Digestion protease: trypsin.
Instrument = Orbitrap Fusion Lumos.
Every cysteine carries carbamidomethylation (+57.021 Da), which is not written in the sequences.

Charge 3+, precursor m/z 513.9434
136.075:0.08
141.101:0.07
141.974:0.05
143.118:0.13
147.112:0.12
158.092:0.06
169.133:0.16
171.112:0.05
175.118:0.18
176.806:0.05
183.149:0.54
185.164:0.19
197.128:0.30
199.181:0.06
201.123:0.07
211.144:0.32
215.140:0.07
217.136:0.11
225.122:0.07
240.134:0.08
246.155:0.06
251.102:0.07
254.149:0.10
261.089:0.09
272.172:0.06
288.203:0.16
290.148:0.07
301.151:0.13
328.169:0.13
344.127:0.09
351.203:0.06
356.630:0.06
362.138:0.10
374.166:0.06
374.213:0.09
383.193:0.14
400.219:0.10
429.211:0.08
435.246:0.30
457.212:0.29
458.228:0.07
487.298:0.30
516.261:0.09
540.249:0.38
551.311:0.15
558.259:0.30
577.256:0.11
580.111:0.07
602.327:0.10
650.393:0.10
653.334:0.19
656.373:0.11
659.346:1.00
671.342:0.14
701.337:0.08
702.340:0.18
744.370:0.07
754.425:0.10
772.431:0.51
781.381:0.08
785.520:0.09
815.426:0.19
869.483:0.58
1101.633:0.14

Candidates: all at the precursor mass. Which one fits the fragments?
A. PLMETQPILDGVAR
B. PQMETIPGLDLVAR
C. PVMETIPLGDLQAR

Answer: C
Ion types: b and y; matched: 3 for A, 2 for B and 14 for C.

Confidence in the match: near certain
Fragment assignments:
m/z 175.118: y1
m/z 246.155: y2
m/z 374.213: y3
m/z 487.298: y4
m/z 602.327: y5
m/z 659.346: y6
m/z 772.431: y7
m/z 869.483: y8
m/z 435.246: y8 2+
m/z 197.128: b2
m/z 328.169: b3
m/z 457.212: b4
m/z 558.259: b5
m/z 671.342: b6
m/z 158.092: y1-NH3
m/z 754.425: y7-H2O
m/z 540.249: b5-H2O
m/z 653.334: b6-H2O
m/z 169.133: a2
m/z 143.118: int. LG-CO
m/z 171.112: int. LG
m/z 183.149: int. IP-CO
m/z 211.144: int. IP
m/z 215.140: int. TI
m/z 261.089: int. ME
m/z 344.127: int. MET-H2O
m/z 362.138: int. MET
m/z 383.193: int. PLGD